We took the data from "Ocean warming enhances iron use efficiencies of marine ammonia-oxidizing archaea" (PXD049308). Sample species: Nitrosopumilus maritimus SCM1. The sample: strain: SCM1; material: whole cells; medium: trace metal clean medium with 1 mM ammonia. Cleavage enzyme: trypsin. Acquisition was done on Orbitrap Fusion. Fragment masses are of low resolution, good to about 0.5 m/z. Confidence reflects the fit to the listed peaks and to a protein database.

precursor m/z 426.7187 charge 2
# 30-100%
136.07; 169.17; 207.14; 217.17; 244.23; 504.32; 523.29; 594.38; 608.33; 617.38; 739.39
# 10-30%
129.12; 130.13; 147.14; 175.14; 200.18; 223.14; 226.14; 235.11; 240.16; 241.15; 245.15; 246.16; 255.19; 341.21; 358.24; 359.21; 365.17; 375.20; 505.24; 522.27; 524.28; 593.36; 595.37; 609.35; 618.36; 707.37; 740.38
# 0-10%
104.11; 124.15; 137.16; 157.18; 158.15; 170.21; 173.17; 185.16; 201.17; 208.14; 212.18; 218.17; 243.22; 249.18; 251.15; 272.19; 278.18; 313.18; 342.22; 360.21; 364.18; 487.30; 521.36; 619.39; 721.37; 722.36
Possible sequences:
1) IMSYNPK | 99%
Modified residues: none; Precursor error: +2.0 ppm; Intensity explained: 43%; Organism: Nitrosopumilus maritimus
Ion assignments: {"y1": 147.14, "y2": 244.23, "y3": 358.24, "y4": 521.36, "y5": 608.33, "y6": 739.39, "b2": 245.15, "y1-18": 129.12, "y2-18": 226.14, "y3-17": 341.21, "y4-17": 504.32, "y6-18": 721.37, "y6-17": 722.36, "a2": 217.17, "immonium M": 104.11, "immonium Y": 136.07, "y4-17 isotope": 505.24, "y6 isotope": 740.38}